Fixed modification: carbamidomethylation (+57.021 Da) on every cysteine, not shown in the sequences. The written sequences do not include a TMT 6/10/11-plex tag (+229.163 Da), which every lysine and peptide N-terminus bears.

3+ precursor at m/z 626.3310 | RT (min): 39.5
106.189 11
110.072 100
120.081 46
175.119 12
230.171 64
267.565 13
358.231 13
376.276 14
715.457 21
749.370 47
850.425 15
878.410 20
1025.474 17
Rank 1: QFEDEFHPELK
Estimated confidence: 0.99
Alternatives: n/a
Modifications: only the fixed ones
Calculated monoisotopic mass: 1875.9773 Da
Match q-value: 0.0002
Source protein: Peptidyl-prolyl cis-trans isomerase-like 1 isoform X1 (ppil1, A0AC58JRN1)
Protein positions: 81-91
Protein's organism: Danio rerio
Observed mass: 1875.971 Da
Stretches of unproven order: F2-D4, P8-L10
Assignments:
ion	m/z
Imm-H	110.07
Imm-F	120.08
tag ion	230.17
b1	358.23
y1	376.28
y4	715.46
b4	749.37
b5	878.41
b6	1025.47

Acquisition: Biological source: Danio rerio. Sample details: material: testis; time: 21 days exposure. Protein cleavage by trypsin. Instrument = Q Exactive.